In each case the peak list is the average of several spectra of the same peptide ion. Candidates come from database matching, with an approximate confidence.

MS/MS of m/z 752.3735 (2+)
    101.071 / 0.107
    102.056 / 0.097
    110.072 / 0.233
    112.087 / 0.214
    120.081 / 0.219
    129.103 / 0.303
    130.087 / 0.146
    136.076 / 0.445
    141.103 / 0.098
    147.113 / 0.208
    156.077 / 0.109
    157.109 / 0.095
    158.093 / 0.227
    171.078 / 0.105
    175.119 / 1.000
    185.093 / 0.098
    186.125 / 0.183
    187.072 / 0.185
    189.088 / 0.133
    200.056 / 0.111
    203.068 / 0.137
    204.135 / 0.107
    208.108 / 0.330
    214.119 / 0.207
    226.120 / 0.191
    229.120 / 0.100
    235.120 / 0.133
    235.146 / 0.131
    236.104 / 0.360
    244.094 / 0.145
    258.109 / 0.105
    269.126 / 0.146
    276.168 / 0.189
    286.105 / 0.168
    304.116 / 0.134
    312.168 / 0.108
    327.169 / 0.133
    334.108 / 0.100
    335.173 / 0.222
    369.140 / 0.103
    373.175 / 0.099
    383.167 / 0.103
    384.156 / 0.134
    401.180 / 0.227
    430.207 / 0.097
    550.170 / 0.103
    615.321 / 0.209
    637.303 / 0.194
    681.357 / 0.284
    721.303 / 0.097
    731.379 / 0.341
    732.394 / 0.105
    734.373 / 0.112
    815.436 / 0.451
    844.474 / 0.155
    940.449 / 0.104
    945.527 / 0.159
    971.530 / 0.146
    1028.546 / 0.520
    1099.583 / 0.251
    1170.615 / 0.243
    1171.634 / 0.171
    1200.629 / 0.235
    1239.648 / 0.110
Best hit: SN(+0.98)TTAGGVATGSGLGPR [high]
Formula: C60H102N20O25; Intensity explained: 32%; Bond coverage: 7 of 16; Order taken from the database: S1-N2, G7-V8, A9-P16
Explained peaks: imm R-NH3 (112.087), y1-H2O (157.109), y1-NH3 (158.093), y1 (175.119), b2 (203.068), internal GGV (214.119), b3-H2O (286.105), b3 (304.116), y3-NH3 (312.168), y9 (815.436), y11 (971.530), y12 (1028.546), y13 (1099.583), y14 (1200.629)

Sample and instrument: The sample derives from Escherichia coli. Fragmentation technique: HCD.